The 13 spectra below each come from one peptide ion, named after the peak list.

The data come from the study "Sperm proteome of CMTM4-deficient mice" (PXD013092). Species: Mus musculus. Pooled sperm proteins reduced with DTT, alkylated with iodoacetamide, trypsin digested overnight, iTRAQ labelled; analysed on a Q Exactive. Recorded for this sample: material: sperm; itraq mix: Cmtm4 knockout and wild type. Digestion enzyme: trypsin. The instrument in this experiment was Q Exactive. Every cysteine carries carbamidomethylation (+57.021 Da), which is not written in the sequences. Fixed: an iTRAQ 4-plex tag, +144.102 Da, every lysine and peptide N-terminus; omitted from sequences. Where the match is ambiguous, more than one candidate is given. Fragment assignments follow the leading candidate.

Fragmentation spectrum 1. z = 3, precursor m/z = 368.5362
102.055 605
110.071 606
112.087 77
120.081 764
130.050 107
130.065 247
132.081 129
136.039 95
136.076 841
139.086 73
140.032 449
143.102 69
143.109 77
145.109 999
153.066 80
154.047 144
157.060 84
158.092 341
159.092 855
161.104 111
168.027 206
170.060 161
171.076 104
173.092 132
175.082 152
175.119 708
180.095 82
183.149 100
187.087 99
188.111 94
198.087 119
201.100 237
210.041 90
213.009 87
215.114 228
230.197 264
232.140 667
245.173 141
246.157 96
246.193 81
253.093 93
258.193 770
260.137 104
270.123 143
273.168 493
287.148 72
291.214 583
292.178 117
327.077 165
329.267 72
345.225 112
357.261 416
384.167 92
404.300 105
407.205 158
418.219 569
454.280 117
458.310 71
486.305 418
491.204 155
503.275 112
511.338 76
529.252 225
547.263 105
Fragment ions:
  175.119 y1
  232.140 y2
  418.219 y3
  547.263 y4
  258.193 b1
  357.261 b2
  486.305 b3
  158.092 y1-NH3
  215.114 y2-NH3
  201.100 y3-NH3 2+
  529.252 y4-H2O
  230.197 a1
  329.267 a2
  458.310 a3
  102.055 immonium E
  112.087 immonium R-NH3
  159.092 immonium W
  145.109 intact tag
Best hit: LVEAEWGR, probability 0.99
Calculated mass: 1102.5893 Da; Source protein: RIB43A-like with coiled-coils protein 1 (Ribc1, Q9D0B8); Neutral mass: 1102.587 Da

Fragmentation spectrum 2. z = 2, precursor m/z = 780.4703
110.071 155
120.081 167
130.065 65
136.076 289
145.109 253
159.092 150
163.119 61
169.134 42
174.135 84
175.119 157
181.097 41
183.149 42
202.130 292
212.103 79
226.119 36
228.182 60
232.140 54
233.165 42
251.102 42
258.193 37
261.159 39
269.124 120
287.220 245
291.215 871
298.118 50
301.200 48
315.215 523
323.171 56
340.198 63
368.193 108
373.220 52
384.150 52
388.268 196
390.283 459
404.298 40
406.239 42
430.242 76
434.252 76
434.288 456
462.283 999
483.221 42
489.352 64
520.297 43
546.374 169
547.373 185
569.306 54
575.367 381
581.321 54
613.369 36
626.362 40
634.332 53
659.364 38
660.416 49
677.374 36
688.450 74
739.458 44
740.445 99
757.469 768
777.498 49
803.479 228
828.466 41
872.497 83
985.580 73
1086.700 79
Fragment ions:
  291.215 y1
  390.283 y2
  489.352 y3
  546.374 y4
  660.416 y5
  757.469 y6
  872.497 y7
  985.580 y8
  202.130 b1
  315.215 b2
  462.283 b3
  575.367 b4
  688.450 b5
  803.479 b6
  740.445 y6-NH3
  174.135 a1
  287.220 a2
  434.288 a3
  547.373 a4
  212.103 internal PN
  233.165 internal LF-CO
  261.159 internal LF
  269.124 internal PNG
  368.193 internal PNGV
  384.150 internal DPNG
  120.081 immonium F
  145.109 intact tag
Best hit: GLFIIDPNGVVK, probability 0.99
Calculated mass: 1558.9326 Da; Neutral mass: 1558.926 Da

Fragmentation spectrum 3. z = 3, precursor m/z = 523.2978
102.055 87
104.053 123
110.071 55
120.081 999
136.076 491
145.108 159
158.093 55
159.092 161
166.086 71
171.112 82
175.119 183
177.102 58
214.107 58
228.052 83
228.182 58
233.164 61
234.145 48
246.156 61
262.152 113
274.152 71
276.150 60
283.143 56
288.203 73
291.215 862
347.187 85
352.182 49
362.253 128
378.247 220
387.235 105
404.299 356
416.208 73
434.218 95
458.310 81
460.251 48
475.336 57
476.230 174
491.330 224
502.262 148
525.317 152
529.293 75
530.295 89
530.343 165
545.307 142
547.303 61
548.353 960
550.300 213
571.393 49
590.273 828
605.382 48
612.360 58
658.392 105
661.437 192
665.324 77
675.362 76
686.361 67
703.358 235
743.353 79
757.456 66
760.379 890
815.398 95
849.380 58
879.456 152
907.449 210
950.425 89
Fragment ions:
  291.215 y1
  404.299 y2
  491.330 y3
  548.353 y4
  661.437 y5
  276.150 b1
  347.187 b2
  476.230 b3
  590.273 b4
  703.358 b5
  760.379 b6
  907.449 b7
  530.343 y4-H2O
  743.353 b6-NH3
  675.362 a5
  879.456 a7
  171.112 internal LG
  102.055 immonium E
  104.053 immonium M
  120.081 immonium F
  145.108 intact tag
Best hit: MAENLGFLGSLK, probability 0.99
Calculated mass: 1566.8683 Da; Source protein: Succinate--CoA ligase [GDP-forming] subunit beta, mitochondrial (Suclg2, Q9Z2I8); Neutral mass: 1566.872 Da

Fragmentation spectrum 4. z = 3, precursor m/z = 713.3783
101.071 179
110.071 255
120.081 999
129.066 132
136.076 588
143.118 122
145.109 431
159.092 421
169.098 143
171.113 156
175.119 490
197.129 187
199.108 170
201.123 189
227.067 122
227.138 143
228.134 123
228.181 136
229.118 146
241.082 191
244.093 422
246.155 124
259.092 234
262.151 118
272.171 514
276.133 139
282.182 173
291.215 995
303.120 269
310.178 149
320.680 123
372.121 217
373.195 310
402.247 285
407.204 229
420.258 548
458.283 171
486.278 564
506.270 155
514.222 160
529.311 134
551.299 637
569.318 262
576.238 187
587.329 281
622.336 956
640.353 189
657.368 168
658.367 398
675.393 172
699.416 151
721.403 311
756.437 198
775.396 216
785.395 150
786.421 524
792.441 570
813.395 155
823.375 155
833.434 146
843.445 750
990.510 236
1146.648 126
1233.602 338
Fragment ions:
  291.215 y1
  420.258 y2
  551.299 y3
  622.336 y4
  721.403 y5
  792.441 y6
  373.195 b2
  486.278 b3
  587.329 b4
  658.367 b5
  786.421 b6
  843.445 b7
  990.510 b8
  1233.602 b10
  402.247 y2-H2O
  569.318 b4-H2O
  640.353 b5-H2O
  458.283 a3
  143.118 internal AV-CO
  171.113 internal AV
  201.123 internal DI-CO
  228.134 internal NI
  229.118 internal DI
  244.093 internal QD
  276.133 internal FQ
  101.071 immonium Q
  120.081 immonium F
  145.109 intact tag
Best hit: NNITAQGFQDIAVAMEK, probability 0.99
Calculated mass: 2137.1081 Da; Source protein: F-actin-uncapping protein LRRC16A (Carmil1, Q6EDY6); Neutral mass: 2137.113 Da

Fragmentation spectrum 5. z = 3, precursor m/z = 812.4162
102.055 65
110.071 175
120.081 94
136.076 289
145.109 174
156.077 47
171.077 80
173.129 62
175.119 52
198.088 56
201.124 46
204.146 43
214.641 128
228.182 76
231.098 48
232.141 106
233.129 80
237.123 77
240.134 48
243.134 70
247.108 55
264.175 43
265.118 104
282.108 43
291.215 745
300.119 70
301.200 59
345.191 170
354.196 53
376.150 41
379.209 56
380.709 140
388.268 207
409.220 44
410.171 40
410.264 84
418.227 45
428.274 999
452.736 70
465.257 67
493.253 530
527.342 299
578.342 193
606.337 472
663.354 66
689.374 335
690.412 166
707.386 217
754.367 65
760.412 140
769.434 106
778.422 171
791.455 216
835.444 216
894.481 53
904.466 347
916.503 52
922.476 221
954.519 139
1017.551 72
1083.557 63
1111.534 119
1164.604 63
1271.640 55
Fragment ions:
  291.215 y1
  428.274 y2
  214.641 y2 2+
  527.342 y3
  264.175 y3 2+
  690.412 y4
  791.455 y5
  954.519 y6
  1083.557 y7
  1271.640 y9
  232.141 b1
  379.209 b2
  493.253 b3
  606.337 b4
  707.386 b5
  778.422 b6
  835.444 b7
  922.476 b8
  1164.604 b10
  410.264 y2-H2O
  689.374 b5-H2O
  760.412 b6-H2O
  904.466 b8-H2O
  1017.551 b9-H2O
  204.146 a1
  465.257 a3
  578.342 a4
  894.481 a8
  173.129 internal SL-CO
  201.124 internal SL
  231.098 internal TE
  237.123 internal YT-CO
  243.134 internal LE
  247.108 internal YT-H2O
  265.118 internal YT
  102.055 immonium E
  110.071 immonium H
  120.081 immonium F
  136.076 immonium Y
  145.109 intact tag
Best hit: SFNLTAGSLESTEYTYVHK, probability 0.99
Calculated mass: 2434.2260 Da; Source protein: Pyridoxal-dependent decarboxylase domain-containing protein 1 (Pdxdc1, Q99K01); Neutral mass: 2434.227 Da

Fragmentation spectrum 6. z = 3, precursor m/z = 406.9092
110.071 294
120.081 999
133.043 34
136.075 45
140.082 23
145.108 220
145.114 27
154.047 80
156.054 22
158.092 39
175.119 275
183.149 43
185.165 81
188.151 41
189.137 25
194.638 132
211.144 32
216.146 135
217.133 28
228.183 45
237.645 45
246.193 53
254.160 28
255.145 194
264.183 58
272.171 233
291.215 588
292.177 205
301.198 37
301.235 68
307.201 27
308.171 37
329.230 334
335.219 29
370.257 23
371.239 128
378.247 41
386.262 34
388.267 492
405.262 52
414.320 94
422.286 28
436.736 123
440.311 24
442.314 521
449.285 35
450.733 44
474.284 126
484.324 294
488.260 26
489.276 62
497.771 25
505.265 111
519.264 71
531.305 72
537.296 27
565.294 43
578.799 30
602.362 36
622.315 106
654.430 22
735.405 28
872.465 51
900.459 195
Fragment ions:
  175.119 y1
  272.171 y2
  371.239 y3
  484.324 y4
  654.430 y6
  292.177 b1
  405.262 b2
  565.294 b3
  622.315 b4
  735.405 b5
  158.092 y1-NH3
  254.160 y2-H2O
  255.145 y2-NH3
  264.183 a1
  537.296 a3
  120.081 immonium F
  133.043 immonium C(cam)
  145.108 intact tag
Best hit: FLCGLLVPR, probability 0.99
Calculated mass: 1217.7076 Da; Source protein: Membrane frizzled-related protein (Mfrp, Q8K480); Neutral mass: 1217.706 Da

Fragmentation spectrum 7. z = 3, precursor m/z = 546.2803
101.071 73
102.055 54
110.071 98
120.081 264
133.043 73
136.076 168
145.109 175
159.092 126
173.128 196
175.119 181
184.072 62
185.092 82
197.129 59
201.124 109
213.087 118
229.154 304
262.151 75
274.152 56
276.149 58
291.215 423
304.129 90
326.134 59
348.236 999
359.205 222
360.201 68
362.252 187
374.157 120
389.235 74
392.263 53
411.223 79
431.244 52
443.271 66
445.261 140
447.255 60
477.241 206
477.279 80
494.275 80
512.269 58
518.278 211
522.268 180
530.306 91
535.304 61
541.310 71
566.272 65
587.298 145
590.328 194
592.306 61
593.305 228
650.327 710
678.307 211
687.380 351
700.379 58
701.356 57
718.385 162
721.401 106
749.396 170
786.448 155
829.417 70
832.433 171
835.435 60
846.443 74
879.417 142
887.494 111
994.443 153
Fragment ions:
  175.119 y1
  262.151 y2
  477.241 y4
  590.328 y5
  718.385 y6
  846.443 y7
  276.149 b1
  389.235 b2
  518.278 b3
  678.307 b4
  700.379 y6-H2O
  701.356 y6-NH3
  829.417 y7-NH3
  101.071 immonium Q
  102.055 immonium E
  133.043 immonium C(cam)
  145.109 intact tag
Best hit: MIECIQQLSQSR, probability 0.99
Calculated mass: 1635.8194 Da; Source protein: Deoxynucleoside triphosphate triphosphohydrolase SAMHD1 (Samhd1, Q60710); Neutral mass: 1635.819 Da

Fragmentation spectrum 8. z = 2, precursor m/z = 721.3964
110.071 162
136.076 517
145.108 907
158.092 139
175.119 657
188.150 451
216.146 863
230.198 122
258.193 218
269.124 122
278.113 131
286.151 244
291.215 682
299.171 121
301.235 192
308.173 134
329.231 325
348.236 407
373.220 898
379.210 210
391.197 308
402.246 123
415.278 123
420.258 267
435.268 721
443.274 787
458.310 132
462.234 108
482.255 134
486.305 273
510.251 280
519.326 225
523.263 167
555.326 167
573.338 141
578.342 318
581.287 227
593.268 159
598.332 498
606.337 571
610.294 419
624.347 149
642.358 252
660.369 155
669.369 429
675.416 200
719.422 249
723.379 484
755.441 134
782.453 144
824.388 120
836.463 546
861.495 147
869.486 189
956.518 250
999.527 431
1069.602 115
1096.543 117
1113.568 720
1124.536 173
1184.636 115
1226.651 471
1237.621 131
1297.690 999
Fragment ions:
  175.119 y1
  523.263 y4
  610.294 y5
  723.379 y6
  836.463 y7
  999.527 y8
  1113.568 y9
  1226.651 y10
  216.146 b1
  329.231 b2
  443.274 b3
  606.337 b4
  719.422 b5
  158.092 y1-NH3
  286.151 y2-NH3
  593.268 y5-NH3
  1096.543 y9-NH3
  188.150 a1
  301.235 a2
  415.278 a3
  578.342 a4
  278.113 internal NY
  391.197 internal INY
  136.076 immonium Y
  145.108 intact tag
Best hit: AINYLISGYQR, probability 0.99
Calculated mass: 1440.7847 Da; Source protein: Pregnancy zone protein (Pzp, Q61838); Neutral mass: 1440.778 Da

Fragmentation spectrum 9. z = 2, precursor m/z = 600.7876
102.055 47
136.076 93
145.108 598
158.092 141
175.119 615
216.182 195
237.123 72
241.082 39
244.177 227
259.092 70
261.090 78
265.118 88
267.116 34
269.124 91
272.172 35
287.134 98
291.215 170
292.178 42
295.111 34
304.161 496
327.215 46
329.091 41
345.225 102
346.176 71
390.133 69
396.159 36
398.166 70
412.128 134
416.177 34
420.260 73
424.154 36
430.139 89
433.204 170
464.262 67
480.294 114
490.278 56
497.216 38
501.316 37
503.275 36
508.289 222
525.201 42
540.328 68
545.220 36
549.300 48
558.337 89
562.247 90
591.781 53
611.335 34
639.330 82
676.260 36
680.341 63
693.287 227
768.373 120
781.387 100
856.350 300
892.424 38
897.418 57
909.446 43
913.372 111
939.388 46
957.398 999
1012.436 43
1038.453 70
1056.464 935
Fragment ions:
  175.119 y1
  304.161 y2
  433.204 y3
  562.247 y4
  693.287 y5
  856.350 y6
  957.398 y7
  244.177 b1
  345.225 b2
  508.289 b3
  639.330 b4
  768.373 b5
  897.418 b6
  158.092 y1-NH3
  287.134 y2-NH3
  416.177 y3-NH3
  545.220 y4-NH3
  676.260 y5-NH3
  939.388 y7-H2O
  327.215 b2-H2O
  490.278 b3-H2O
  216.182 a1
  480.294 a3
  611.335 a4
  591.781 parent-H2O 2+
  237.123 internal TY-CO
  241.082 internal EE-H2O
  259.092 internal EE
  261.090 internal ME
  265.118 internal TY
  267.116 internal YM-CO
  295.111 internal YM
  390.133 internal MEE
  396.159 internal TYM
  424.154 internal YME
  525.201 internal TYME
  102.055 immonium E
  136.076 immonium Y
  145.108 intact tag
Best hit: VTYMEEER, probability 0.99
Calculated mass: 1199.5614 Da; Source protein: Heat shock 70 kDa protein 4 (Hspa4, Q61316); Neutral mass: 1199.561 Da

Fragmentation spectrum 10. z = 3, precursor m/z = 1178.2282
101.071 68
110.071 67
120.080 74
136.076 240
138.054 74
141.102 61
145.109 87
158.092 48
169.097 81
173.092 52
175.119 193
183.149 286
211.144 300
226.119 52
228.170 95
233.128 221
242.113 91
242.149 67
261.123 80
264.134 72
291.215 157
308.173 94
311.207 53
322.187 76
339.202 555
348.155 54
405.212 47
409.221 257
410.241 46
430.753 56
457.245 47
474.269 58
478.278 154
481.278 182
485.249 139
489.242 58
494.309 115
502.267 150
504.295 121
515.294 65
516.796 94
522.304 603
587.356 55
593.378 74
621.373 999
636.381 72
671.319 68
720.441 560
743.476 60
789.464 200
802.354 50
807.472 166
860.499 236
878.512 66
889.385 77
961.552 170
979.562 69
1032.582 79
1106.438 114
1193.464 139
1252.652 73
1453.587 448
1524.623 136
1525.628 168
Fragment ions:
  175.119 y1
  322.187 y2
  485.249 y3
  671.319 y5
  802.354 y6
  889.385 y7
  1106.438 y9
  1193.464 y10
  1453.587 y12
  1524.623 y13
  308.173 b1
  409.221 b2
  522.304 b3
  621.373 b4
  720.441 b5
  807.472 b6
  878.512 b7
  979.562 b8
  1252.652 b11
  158.092 y1-NH3
  504.295 b3-H2O
  789.464 b6-H2O
  860.499 b7-H2O
  961.552 b8-H2O
  1032.582 b9-H2O
  494.309 a3
  593.378 a4
  141.102 internal AP-CO
  169.097 internal AP
  173.092 internal AT
  183.149 internal PL-CO
  211.144 internal PL
  233.128 internal PY-CO
  242.149 internal LQ
  261.123 internal PY
  339.202 internal PLQ
  348.155 internal PYS
  405.212 internal LQY
  410.241 internal APLQ
  502.267 internal PLQY
  101.071 immonium Q
  120.080 immonium F
  136.076 immonium Y
  145.109 intact tag
  1525.628 y13 isotope
Best hit: YTIVVSATASDAAPLQYLAPYSGCSMGEYFR, probability 0.99
Calculated mass: 3531.6812 Da; Source protein: ATP synthase F(1) complex subunit alpha, mitochondrial (Atp5f1a, Q03265); Neutral mass: 3531.663 Da

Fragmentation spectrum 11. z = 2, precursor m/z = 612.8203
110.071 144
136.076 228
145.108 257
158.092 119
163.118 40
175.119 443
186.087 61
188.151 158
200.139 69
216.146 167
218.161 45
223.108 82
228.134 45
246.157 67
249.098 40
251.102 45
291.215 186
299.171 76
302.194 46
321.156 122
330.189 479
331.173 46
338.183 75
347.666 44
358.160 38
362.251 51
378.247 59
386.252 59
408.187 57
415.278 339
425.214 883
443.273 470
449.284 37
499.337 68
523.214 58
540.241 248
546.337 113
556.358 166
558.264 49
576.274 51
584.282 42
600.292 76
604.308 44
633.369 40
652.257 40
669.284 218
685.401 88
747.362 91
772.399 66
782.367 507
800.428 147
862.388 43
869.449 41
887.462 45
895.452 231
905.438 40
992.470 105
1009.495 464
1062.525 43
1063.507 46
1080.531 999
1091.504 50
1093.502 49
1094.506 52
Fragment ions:
  175.119 y1
  338.183 y2
  425.214 y3
  540.241 y4
  669.284 y5
  782.367 y6
  895.452 y7
  1009.495 y8
  216.146 b1
  330.189 b2
  443.273 b3
  556.358 b4
  685.401 b5
  800.428 b6
  887.462 b7
  158.092 y1-NH3
  321.156 y2-NH3
  408.187 y3-NH3
  523.214 y4-NH3
  652.257 y5-NH3
  992.470 y8-NH3
  869.449 b7-H2O
  188.151 a1
  302.194 a2
  415.278 a3
  604.308 parent-NH3 2+
  200.139 internal NI-CO
  223.108 internal SY-CO
  228.134 internal NI
  251.102 internal SY
  358.160 internal LED
  136.076 immonium Y
  145.108 intact tag
Best hit: ANILEDSYR, probability 0.99
Calculated mass: 1223.6268 Da; Source protein: E3 ubiquitin-protein ligase NEDD4 (Nedd4, P46935); Neutral mass: 1223.626 Da

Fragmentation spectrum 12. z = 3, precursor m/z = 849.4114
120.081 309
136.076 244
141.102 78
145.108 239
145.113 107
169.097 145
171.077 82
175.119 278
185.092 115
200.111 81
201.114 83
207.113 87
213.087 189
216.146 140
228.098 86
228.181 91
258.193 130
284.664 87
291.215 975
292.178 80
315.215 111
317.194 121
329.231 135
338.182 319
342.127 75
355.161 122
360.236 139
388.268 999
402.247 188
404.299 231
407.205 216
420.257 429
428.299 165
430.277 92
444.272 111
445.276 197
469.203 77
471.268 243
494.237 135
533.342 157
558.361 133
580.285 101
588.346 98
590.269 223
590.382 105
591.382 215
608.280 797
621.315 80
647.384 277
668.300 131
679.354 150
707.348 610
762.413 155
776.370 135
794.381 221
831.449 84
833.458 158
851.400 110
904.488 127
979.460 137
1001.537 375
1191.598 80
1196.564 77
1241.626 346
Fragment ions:
  291.215 y1
  420.257 y2
  533.342 y3
  647.384 y4
  762.413 y5
  904.488 y7
  1001.537 y8
  292.178 b1
  407.205 b2
  494.237 b3
  608.280 b4
  707.348 b5
  794.381 b6
  851.400 b7
  979.460 b8
  402.247 y2-H2O
  590.269 b4-H2O
  776.370 b6-H2O
  580.285 a4
  679.354 a5
  141.102 internal PA-CO
  169.097 internal PA
  185.092 internal SP
  355.161 internal PAAD
  469.203 internal PAADN
  120.081 immonium F
  145.108 intact tag
Best hit: FDSNVSGQSSFGTSPAADNIEK, probability 0.99
Calculated mass: 2545.2176 Da; Source protein: OCIA domain-containing protein 1 (Ociad1, Q9CRD0); Neutral mass: 2545.212 Da

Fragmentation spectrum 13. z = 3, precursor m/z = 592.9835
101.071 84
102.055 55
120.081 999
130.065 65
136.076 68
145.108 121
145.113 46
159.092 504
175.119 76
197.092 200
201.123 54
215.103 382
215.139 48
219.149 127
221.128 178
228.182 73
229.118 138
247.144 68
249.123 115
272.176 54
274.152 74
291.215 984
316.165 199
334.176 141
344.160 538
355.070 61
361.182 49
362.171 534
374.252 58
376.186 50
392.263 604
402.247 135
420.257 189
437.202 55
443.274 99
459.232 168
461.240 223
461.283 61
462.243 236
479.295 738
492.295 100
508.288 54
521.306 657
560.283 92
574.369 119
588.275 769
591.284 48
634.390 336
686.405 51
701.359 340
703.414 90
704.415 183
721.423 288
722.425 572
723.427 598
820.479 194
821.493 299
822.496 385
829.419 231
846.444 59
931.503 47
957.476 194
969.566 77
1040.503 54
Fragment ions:
  291.215 y1
  420.257 y2
  521.306 y3
  634.390 y4
  274.152 b1
  459.232 b3
  588.275 b4
  701.359 b5
  829.419 b6
  957.476 b7
  402.247 y2-H2O
  931.503 y6-NH3
  560.283 a4
  101.071 immonium Q
  102.055 immonium E
  159.092 immonium W
  145.108 intact tag
Best hit: EANELQQWITEK, probability 0.99
Calculated mass: 1775.9297 Da; Source protein: Spectrin alpha chain, non-erythrocytic 1 (Sptan1, P16546); Neutral mass: 1775.929 Da